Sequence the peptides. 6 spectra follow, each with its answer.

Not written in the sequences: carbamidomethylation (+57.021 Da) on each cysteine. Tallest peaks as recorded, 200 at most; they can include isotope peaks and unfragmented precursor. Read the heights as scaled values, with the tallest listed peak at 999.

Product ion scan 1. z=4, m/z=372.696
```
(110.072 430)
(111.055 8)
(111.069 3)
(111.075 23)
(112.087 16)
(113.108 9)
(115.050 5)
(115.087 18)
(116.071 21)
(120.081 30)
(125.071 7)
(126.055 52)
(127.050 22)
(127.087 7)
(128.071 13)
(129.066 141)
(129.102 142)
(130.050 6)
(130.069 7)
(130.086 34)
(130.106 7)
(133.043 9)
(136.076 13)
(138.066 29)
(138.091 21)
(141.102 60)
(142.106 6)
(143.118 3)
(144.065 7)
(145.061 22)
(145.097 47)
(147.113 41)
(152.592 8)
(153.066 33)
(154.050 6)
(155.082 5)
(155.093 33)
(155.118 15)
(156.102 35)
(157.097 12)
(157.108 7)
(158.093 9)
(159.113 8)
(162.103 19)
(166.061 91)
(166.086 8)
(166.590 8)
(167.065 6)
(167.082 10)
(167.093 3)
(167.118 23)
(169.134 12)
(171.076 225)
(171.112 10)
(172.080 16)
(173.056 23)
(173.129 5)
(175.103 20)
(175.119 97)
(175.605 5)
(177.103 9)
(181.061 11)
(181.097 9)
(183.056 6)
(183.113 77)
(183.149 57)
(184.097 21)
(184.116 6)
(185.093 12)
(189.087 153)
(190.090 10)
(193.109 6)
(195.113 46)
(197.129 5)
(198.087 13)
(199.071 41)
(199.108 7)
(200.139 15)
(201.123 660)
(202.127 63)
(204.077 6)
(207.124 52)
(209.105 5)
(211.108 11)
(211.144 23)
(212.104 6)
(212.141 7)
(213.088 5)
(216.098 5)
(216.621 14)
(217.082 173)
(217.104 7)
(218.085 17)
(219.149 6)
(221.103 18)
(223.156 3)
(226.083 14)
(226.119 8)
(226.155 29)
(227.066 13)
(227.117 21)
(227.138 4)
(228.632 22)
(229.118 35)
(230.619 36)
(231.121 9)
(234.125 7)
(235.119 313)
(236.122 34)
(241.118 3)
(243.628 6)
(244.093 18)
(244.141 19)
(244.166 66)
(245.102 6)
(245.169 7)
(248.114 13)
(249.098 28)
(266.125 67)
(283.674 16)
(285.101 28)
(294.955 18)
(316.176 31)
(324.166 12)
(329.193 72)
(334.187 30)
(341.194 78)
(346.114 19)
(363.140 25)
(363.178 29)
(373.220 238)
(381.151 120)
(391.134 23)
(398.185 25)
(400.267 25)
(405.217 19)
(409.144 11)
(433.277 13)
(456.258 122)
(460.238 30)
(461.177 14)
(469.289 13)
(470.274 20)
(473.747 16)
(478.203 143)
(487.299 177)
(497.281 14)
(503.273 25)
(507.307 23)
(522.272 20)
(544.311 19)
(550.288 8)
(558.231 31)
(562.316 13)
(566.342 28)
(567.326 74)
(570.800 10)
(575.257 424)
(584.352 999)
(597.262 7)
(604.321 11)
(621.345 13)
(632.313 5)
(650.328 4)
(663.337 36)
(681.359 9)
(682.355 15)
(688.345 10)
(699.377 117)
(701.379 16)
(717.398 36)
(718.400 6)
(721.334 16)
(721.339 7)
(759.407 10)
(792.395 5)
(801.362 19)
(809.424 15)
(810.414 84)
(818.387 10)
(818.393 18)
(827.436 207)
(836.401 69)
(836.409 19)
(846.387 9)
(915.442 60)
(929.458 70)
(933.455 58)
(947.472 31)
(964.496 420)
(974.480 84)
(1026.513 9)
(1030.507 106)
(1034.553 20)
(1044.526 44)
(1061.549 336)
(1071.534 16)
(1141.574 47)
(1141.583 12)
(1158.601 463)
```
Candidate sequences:
- TDLPPHQDPSRPK (confidence 99%)
Modified residues: none | Formula: C64H102N20O21 | Backbone bonds with an ion: 11 of 12 | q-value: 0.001 | Stretches of unproven order: T1-D2
Peak assignments: 110.072 H immonium | 111.075 H immonium isotope | 112.087 R-NH3 immonium | 129.102 y1-H2O+ | 130.086 y1-NH3+ | 147.113 y1+ | 157.097 PS-CO internal | 167.082 PS-H2O internal | 167.118 PP-CO internal | 183.149 LP-CO internal | 185.093 PS internal | 189.087 a2+ | 190.090 a2+ isotope | 195.113 PP internal | 199.071 b2-H2O+ | 201.123 DL-CO internal | 202.127 DL-CO internal isotope | 207.124 PH-CO internal | 211.144 LP internal | 213.088 DP internal | 216.098 QD-CO internal | 217.082 b2+ | 218.085 b2+ isotope | 226.155 y2-H2O+ | 227.138 y2-NH3+ | 229.118 DL internal | 235.119 PH internal | 236.122 PH internal isotope | 244.093 QD internal | 244.141 SR internal | 244.166 y2+ | 245.169 y2+ isotope | 266.125 HQ internal | 283.674 y5-H2O++ | 341.194 PSR internal | 363.178 PHQ internal | 381.151 HQD internal | 400.267 y3+ | 405.217 y7-H2O++ | 469.289 y4-H2O+ | 470.274 y4-NH3+ | 473.747 y8-H2O++ | 478.203 PHQD internal | 487.299 y4+ | 522.272 y9-H2O++ | 566.342 y5-H2O+ | 567.326 y5-NH3+ | 570.800 y10-H2O++ | 575.257 PPHQD internal | 584.352 y5+ | 682.355 y6-NH3+ | 699.377 y6+ | 809.424 y7-H2O+ | 810.414 y7-NH3+ | 827.436 y7+ | 947.472 y8-NH3+ | 964.496 y8+ | 1044.526 y9-NH3+ | 1061.549 y9+ | 1141.574 y10-NH3+ | 1158.601 y10+

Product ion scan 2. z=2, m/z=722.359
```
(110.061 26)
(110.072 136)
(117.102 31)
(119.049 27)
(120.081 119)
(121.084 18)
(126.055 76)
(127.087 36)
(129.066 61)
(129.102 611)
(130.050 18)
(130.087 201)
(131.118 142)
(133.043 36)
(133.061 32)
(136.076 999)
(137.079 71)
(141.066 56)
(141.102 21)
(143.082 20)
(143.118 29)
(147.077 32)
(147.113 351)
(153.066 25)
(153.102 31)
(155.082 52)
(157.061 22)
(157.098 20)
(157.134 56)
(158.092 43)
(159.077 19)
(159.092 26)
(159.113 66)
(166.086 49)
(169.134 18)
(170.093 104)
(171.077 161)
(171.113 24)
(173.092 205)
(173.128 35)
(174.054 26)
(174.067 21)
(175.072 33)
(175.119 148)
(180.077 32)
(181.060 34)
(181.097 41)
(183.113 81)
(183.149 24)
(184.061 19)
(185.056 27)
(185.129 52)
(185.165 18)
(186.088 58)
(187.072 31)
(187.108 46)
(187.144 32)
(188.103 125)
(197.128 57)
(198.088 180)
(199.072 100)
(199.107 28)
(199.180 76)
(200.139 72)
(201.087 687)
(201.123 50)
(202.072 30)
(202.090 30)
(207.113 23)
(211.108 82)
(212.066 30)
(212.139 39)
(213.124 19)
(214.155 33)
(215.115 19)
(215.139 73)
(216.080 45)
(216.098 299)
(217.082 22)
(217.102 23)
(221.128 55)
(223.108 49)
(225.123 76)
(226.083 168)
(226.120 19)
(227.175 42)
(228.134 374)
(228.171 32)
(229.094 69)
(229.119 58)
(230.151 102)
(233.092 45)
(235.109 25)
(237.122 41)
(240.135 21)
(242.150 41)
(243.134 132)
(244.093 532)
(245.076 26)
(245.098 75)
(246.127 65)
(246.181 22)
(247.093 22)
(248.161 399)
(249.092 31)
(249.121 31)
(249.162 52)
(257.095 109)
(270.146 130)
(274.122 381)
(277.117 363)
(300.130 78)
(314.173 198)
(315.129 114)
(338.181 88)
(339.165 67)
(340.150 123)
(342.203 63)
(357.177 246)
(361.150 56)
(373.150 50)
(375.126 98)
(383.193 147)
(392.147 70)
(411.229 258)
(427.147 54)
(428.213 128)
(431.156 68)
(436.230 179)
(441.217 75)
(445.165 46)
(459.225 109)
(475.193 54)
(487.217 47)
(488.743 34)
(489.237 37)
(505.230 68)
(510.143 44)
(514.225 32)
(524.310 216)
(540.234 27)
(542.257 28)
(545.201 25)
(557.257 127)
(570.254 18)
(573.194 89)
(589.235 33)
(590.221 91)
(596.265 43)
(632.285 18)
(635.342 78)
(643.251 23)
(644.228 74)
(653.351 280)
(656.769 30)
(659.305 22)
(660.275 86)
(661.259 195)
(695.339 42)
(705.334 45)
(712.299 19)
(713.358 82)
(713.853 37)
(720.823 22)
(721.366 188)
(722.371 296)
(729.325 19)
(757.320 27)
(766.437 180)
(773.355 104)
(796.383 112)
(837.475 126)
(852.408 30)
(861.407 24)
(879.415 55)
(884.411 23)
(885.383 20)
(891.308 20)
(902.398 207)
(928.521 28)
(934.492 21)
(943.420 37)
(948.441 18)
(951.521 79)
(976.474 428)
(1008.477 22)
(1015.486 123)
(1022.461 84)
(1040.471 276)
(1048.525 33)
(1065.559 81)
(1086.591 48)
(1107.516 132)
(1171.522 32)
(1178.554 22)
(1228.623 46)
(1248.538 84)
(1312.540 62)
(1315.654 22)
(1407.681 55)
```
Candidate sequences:
- QSYNNAIELYTK (confidence 99%)
Modified residues: none | Formula: C64H98N16O22 | Backbone bonds with an ion: 11 of 11 | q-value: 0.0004 | Stretches of unproven order: none
Peak assignments: 129.102 y1-H2O+ | 130.087 y1-NH3+ | 136.076 Y immonium | 137.079 Y immonium isotope | 147.113 y1+ | 188.103 a2+ | 198.088 b2-H2O+ | 199.072 b2-NH3+ | 216.098 b2+ | 217.102 b2+ isotope | 230.151 y2-H2O+ | 248.161 y2+ | 249.162 y2+ isotope | 300.130 NNA internal | 314.173 AIE internal | 361.150 b3-H2O+ | 411.229 y3+ | 428.213 NAIE internal | 475.193 b4-H2O+ | 524.310 y4+ | 589.235 b5-H2O+ | 590.221 b5-NH3+ | 635.342 y5-H2O+ | 653.351 y5+ | 660.275 b6-H2O+ | 661.259 b6-NH3+ | 713.358 p-H2O++ | 766.437 y6+ | 773.355 b7-H2O+ | 837.475 y7+ | 902.398 b8-H2O+ | 934.492 y8-NH3+ | 951.521 y8+ | 1015.486 b9-H2O+ | 1048.525 y9-NH3+ | 1065.559 y9+ | 1178.554 b10-H2O+ | 1228.623 y10+ | 1315.654 y11+

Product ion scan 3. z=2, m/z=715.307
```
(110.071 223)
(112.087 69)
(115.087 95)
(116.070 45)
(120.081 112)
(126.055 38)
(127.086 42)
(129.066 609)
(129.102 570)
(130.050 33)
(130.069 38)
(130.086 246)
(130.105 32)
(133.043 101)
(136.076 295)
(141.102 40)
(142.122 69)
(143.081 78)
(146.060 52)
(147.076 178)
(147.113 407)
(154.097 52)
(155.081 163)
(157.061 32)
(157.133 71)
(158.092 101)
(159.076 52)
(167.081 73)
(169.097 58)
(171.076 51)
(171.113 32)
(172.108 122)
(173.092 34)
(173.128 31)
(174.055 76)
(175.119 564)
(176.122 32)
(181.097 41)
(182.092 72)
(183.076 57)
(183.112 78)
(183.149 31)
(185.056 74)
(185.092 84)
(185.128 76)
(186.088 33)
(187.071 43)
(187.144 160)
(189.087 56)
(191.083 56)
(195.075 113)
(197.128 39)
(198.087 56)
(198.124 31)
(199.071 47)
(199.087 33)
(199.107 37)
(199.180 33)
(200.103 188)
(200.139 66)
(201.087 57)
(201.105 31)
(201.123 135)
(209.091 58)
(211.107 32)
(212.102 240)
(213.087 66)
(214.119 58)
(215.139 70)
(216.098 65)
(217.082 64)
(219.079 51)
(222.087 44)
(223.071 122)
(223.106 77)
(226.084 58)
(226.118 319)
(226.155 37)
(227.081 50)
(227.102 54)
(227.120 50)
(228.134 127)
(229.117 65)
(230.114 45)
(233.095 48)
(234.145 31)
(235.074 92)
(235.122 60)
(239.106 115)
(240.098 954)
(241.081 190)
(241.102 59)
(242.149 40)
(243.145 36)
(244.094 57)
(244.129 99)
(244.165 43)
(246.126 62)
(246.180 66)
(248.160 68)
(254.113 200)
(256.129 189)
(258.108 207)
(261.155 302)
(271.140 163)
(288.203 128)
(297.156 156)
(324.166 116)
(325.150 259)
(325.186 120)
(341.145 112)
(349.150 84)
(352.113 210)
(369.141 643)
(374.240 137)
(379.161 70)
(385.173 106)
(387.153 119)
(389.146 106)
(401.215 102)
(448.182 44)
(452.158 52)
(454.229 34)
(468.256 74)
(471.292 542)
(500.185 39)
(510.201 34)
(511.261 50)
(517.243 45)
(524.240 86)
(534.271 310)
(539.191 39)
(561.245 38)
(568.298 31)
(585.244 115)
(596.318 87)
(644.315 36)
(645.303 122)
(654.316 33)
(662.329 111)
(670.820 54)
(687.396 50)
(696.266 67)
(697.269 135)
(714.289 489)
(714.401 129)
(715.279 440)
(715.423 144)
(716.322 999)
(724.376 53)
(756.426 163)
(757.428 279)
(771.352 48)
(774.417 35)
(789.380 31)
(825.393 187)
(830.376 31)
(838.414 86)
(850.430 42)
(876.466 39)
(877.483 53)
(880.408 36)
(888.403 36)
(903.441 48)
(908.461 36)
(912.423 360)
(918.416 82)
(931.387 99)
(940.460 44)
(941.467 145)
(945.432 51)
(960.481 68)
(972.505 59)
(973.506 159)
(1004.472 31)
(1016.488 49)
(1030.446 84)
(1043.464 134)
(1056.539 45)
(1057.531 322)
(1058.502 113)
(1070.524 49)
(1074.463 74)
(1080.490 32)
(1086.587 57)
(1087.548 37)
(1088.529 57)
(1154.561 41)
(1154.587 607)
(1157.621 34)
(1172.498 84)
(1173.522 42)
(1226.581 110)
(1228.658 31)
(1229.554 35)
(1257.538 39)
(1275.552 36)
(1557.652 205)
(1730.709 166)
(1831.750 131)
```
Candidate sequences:
- EQEMSYQCLNK (confidence 99%)
Modified residues: only the fixed ones | Formula: C58H92N16O22S2 | Backbone bonds with an ion: 9 of 10 | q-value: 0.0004 | Stretches of unproven order: E1-Q2
Peak assignments: 129.102 y1-H2O+ | 130.086 y1-NH3+ | 133.043 C(cam) immonium | 136.076 Y immonium | 147.113 y1+ | 230.114 a2+ | 240.098 b2-H2O+ | 241.081 b2-NH3+ | 241.102 b2-H2O+ isotope | 243.145 y2-H2O+ | 244.129 y2-NH3+ | 258.108 b2+ | 261.155 y2+ | 369.141 b3-H2O+ | 374.240 y3+ | 379.161 SYQ internal | 387.153 b3+ | 389.146 QEM internal | 452.158 YQC internal | 500.185 b4-H2O+ | 510.201 MSYQ internal | 517.243 y4-NH3+ | 534.271 y4+ | 539.191 SYQC internal | 645.303 y5-NH3+ | 662.329 y5+ | 825.393 y6+ | 912.423 y7+ | 1043.464 y8+ | 1172.498 y9+

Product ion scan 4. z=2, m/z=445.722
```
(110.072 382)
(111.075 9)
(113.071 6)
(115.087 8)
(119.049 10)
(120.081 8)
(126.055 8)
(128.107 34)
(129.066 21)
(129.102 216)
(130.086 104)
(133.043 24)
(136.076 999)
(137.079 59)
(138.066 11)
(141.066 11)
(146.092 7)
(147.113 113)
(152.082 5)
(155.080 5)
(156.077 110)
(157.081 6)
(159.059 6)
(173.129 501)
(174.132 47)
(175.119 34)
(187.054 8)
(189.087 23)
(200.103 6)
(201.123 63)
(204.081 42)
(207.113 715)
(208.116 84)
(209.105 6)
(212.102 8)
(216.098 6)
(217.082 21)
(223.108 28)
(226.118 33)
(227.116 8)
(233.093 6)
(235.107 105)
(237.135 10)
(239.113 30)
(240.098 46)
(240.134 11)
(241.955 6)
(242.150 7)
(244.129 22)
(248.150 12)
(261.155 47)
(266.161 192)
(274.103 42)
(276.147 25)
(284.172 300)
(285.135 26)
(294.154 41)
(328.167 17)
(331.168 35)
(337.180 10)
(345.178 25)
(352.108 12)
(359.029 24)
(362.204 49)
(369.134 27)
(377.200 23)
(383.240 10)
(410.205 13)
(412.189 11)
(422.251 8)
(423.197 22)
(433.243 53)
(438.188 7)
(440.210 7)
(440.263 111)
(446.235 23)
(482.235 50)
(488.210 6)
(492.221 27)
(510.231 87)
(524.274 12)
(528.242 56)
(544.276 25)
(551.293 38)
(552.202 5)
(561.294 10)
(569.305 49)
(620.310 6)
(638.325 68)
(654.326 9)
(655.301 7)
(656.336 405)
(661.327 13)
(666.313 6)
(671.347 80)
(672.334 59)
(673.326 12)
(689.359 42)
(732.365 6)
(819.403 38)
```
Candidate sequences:
- AYSEGVHK (confidence 99%)
Modified residues: none | Formula: C39H59N11O13 | Backbone bonds with an ion: 7 of 7 | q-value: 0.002 | Stretches of unproven order: none
Peak assignments: 110.072 H immonium | 111.075 H immonium isotope | 129.102 y1-H2O+ | 130.086 y1-NH3+ | 136.076 Y immonium | 137.079 Y immonium isotope | 147.113 y1+ | 189.087 SE-CO internal | 207.113 a2+ | 208.116 a2+ isotope | 217.082 SE internal | 235.107 b2+ | 237.135 VH internal | 266.161 y2-H2O+ | 274.103 SEG internal | 276.147 y5-H2O++ | 284.172 y2+ | 294.154 GVH internal | 383.240 y3+ | 410.205 y7++ | 422.251 y4-H2O+ | 423.197 EGVH internal | 440.263 y4+ | 551.293 y5-H2O+ | 569.305 y5+ | 638.325 y6-H2O+ | 656.336 y6+ | 819.403 y7+

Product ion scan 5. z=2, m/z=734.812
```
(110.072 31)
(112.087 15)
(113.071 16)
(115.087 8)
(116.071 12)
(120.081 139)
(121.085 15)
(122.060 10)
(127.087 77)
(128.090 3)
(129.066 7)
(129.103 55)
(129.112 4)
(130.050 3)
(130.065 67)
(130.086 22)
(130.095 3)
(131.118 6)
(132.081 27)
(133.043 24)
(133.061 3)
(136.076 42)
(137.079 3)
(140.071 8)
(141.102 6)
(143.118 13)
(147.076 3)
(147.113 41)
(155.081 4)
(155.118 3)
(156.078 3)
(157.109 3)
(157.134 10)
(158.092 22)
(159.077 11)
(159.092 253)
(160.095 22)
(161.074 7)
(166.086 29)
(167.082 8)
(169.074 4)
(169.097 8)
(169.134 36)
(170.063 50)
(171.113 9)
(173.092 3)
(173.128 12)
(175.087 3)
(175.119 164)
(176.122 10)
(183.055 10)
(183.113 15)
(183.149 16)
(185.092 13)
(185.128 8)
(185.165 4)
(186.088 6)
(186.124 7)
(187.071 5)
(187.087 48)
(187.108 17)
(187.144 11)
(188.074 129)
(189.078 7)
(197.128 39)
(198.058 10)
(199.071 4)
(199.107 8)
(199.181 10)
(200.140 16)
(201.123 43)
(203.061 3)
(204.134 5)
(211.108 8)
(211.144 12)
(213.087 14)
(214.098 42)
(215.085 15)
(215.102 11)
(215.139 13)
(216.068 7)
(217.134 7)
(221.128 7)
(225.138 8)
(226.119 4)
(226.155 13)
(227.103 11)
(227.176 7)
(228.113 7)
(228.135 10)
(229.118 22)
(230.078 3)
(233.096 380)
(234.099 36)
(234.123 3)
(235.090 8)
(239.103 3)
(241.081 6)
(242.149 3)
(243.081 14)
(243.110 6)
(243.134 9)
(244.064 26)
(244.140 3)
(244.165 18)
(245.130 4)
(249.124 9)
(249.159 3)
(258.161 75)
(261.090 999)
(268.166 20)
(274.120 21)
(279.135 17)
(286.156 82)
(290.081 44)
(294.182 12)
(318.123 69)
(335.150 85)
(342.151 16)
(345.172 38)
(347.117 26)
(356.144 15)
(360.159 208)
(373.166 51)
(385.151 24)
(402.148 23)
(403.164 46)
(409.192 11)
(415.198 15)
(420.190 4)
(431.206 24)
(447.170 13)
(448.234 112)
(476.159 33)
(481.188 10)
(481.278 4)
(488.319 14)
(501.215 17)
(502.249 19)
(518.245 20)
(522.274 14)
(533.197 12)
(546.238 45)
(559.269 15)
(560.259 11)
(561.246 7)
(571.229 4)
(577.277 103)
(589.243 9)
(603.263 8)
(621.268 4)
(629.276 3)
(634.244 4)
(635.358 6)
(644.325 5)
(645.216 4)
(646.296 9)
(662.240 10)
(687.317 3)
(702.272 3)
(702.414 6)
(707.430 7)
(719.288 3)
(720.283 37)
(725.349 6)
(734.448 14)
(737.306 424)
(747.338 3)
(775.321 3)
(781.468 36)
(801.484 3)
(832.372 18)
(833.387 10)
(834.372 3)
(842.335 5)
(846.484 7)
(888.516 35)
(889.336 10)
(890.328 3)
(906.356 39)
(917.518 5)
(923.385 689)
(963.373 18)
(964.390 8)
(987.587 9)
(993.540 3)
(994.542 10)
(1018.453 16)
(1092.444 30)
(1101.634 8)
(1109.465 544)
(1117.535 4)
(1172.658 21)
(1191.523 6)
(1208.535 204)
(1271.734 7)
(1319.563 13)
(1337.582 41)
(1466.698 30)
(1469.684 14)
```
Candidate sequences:
- MEVWWCELCR (confidence 99%)
Modified residues: only the fixed ones | Formula: C64H93N17O17S3 | Backbone bonds with an ion: 9 of 9 | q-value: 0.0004 | Stretches of unproven order: none
Peak assignments: 112.087 R-NH3 immonium | 129.112 R immonium | 133.043 C(cam) immonium | 157.109 y1-H2O+ | 158.092 y1-NH3+ | 159.092 W immonium | 160.095 W immonium isotope | 175.119 y1+ | 176.122 y1+ isotope | 201.123 EV-CO internal | 211.108 EV-H2O internal | 215.139 EL-CO internal | 229.118 EV internal | 233.096 a2+ | 234.099 a2+ isotope | 243.081 b2-H2O+ | 243.134 EL internal | 244.140 EL internal isotope | 258.161 VW-CO internal | 261.090 b2+ | 274.120 LC internal | 286.156 VW internal | 290.081 CE internal | 318.123 y2-NH3+ | 335.150 y2+ | 342.151 b3-H2O+ | 345.172 WW-CO internal | 347.117 WC internal | 360.159 b3+ | 373.166 WW internal | 403.164 CEL internal | 415.198 EVW internal | 431.206 y3-NH3+ | 448.234 y3+ | 476.159 WCE internal | 518.245 a4+ | 533.197 WWC internal | 546.238 b4+ | 559.269 y4-H2O+ | 577.277 y4+ | 589.243 WCEL internal | 662.240 WWCE internal | 720.283 y5-NH3+ | 737.306 y5+ | 906.356 y6-NH3+ | 923.385 y6+ | 1092.444 y7-NH3+ | 1109.465 y7+ | 1208.535 y8+ | 1319.563 y9-H2O+ | 1337.582 y9+

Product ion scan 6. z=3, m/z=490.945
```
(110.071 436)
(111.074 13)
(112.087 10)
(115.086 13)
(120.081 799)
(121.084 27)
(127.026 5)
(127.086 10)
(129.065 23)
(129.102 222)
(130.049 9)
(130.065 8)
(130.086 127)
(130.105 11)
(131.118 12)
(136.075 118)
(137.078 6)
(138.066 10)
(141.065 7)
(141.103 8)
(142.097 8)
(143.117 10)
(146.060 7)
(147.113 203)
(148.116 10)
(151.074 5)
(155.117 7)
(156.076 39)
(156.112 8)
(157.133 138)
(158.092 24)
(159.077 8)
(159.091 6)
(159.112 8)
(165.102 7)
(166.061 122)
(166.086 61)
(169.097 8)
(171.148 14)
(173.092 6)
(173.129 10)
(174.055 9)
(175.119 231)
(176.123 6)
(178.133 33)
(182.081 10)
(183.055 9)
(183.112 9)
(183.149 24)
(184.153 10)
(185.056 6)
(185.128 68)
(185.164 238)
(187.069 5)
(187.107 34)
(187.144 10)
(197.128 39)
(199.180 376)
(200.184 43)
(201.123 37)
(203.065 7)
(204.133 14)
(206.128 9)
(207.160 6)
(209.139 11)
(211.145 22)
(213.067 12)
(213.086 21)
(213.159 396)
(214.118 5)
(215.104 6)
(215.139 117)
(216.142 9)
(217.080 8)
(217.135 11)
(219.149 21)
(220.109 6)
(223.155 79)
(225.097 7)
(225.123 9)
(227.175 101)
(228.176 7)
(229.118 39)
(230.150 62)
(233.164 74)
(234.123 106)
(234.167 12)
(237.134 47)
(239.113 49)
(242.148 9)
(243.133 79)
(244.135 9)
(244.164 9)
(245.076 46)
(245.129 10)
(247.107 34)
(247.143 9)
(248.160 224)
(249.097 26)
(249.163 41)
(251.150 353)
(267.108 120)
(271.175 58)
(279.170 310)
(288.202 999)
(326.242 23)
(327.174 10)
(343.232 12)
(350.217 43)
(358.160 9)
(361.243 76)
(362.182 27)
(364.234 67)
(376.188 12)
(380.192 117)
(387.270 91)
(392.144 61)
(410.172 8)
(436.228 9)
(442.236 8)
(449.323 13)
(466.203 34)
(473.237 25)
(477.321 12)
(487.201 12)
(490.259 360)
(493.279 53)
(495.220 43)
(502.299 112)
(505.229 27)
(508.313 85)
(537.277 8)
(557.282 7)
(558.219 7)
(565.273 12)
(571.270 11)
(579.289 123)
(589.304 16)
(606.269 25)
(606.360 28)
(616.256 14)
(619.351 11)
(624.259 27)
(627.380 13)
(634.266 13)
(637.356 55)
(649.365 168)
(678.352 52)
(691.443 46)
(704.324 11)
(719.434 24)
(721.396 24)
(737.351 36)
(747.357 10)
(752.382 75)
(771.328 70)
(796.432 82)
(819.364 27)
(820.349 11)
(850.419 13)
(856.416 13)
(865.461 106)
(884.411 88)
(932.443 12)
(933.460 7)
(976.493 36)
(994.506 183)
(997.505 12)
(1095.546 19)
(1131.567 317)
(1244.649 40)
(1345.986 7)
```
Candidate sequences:
- LLLHEIDEFLTK (confidence 99%)
Modified residues: none | Formula: C69H111N15O20 | Backbone bonds with an ion: 10 of 11 | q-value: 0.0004 | Stretches of unproven order: none
Peak assignments: 110.071 H immonium | 111.074 H immonium isotope | 120.081 F immonium | 121.084 F immonium isotope | 129.102 y1-H2O+ | 130.086 y1-NH3+ | 147.113 y1+ | 148.116 y1+ isotope | 199.180 a2+ | 200.184 a2+ isotope | 227.175 b2+ | 228.176 b2+ isotope | 230.150 y2-H2O+ | 248.160 y2+ | 249.163 y2+ isotope | 343.232 y3-H2O+ | 358.160 EID internal | 361.243 y3+ | 362.182 LHE-H2O internal | 364.234 LLH internal | 380.192 LHE internal | 392.144 DEF internal | 449.323 a4+ | 477.321 b4+ | 487.201 EIDE internal | 493.279 LLHE internal | 495.220 HEID internal | 505.229 IDEF internal | 508.313 y4+ | 557.282 y9-H2O++ | 606.360 b5+ | 637.356 y5+ | 752.382 y6+ | 865.461 y7+ | 976.493 y8-H2O+ | 994.506 y8+ | 1131.567 y9+ | 1244.649 y10+

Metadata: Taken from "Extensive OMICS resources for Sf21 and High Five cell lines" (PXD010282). Organisms in this study: Spodoptera frugiperda and Trichoplusia ni. Digestion of the proteins employed trypsin. The peak lists were processed by MaxQuant, which moves fragments of known charge to their 1+ m/z.